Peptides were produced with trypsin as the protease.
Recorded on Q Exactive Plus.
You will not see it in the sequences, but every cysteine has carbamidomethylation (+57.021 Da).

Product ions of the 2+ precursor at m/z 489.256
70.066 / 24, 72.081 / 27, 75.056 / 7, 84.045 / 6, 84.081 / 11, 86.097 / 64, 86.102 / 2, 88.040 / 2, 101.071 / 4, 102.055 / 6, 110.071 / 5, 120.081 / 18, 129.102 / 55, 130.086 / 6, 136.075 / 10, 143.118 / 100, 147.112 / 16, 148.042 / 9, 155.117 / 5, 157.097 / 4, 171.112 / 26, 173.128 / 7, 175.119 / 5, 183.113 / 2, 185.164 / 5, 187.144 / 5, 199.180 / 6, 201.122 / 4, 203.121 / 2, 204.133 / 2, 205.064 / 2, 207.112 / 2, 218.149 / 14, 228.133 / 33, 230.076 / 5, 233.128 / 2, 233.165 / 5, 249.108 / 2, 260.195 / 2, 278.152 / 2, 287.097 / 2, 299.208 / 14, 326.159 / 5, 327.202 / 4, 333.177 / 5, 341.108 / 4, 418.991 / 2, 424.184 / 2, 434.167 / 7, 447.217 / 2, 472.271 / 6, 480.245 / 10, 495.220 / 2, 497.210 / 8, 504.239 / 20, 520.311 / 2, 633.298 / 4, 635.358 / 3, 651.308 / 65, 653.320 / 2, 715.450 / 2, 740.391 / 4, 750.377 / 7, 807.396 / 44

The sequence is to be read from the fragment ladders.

From precursor m/z 489.256 and charge 2+, the neutral mass comes to 976.497 Da.

y ions in order from the C-terminus, measured from water plus a proton (19.018):
y1 147.112: +128.094 = K
y2 218.149: +71.037 = A
y3 333.177: +115.028 = D
y4 447.217: +114.040 = N
y5 504.239: +57.022 = G
y6 651.308: +147.069 = F
y7 750.377: +99.069 = V
y8 807.396: +57.019 = G
Intact peptide (MH+) less the final y ion: 170.11 = a gap (could be A + V, or G + L/I, in either order)

The b ladder begins at 1.007 (a proton) and is read from the N-terminus:
b2 171.112: +170.105 = a gap (could be A + V, or G + L/I, in either order)
b3 228.133: +57.021 = G
b4 327.202: +99.069 = V

Putting the steps together: [170.105]GVFGNDAK. This is not a full sequence.

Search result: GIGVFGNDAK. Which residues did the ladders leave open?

170.105 = GI (calculated 170.106)
The whole peptide comes to 976.498 Da, against 976.497 measured.

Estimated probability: 0.99
Assignments:
ion	m/z
y1	147.11
y2	218.15
y3	333.18
y4	447.22
y5	504.24
y6	651.31
y6++	326.16
y7	750.38
y8	807.40
b2	171.11
b3	228.13
b4	327.20
y1-H2O	129.10
y1-NH3	130.09
y2-NH3	201.12
y6-H2O	633.30
a2	143.12
a4	299.21
parent-H2O++	480.25
internal GV	157.10
internal ND	230.08
internal GND	287.10
internal FGND	434.17
V immonium	72.08
K-NH3 immonium	84.08
L/I immonium	86.10
D immonium	88.04
F immonium	120.08